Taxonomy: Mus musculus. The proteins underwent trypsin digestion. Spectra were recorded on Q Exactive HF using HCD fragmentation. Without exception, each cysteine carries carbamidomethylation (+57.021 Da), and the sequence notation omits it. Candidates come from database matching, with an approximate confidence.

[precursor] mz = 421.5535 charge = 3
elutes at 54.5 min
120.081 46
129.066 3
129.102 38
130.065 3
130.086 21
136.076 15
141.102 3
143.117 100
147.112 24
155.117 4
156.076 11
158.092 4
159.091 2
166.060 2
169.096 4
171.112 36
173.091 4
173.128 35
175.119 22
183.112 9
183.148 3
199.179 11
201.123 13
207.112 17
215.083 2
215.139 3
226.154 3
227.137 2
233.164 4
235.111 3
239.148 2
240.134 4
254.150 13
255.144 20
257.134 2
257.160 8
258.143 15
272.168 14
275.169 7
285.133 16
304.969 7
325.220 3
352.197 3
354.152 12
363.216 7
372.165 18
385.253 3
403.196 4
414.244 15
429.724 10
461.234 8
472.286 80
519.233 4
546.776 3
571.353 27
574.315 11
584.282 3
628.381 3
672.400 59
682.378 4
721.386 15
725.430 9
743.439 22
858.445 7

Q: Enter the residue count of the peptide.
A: Number of residues: 11.

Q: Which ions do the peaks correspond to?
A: y1 +K (147.112), y2 +Q (275.169), y4 +GE (461.234), y5 +L (574.315), y6 +F (721.386), y7 +H (858.445), y7 2+ (429.724), y9 2+ +SF (546.776), b2 +AV (171.112), b3 +S (258.143), y1-H2O (129.102), y1-NH3 (130.086), y2-H2O (257.160), b3-H2O (240.134), a2 (143.117), int SFH-H2O (354.152), int SFH (372.165), int SFHF (519.233), Imm-F (120.081)

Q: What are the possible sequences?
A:
1. AVSFHFLGEQK (confident)

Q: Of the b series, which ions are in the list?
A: b2 and b3.

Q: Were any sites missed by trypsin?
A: Zero.

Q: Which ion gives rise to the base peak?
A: The peak at m/z 143.117 belongs to a2, i.e. the first 2 residues (AV), charge 1+, minus CO.

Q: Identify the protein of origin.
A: DNA polymerase delta catalytic subunit (Pold1, P52431), residues 474 to 484.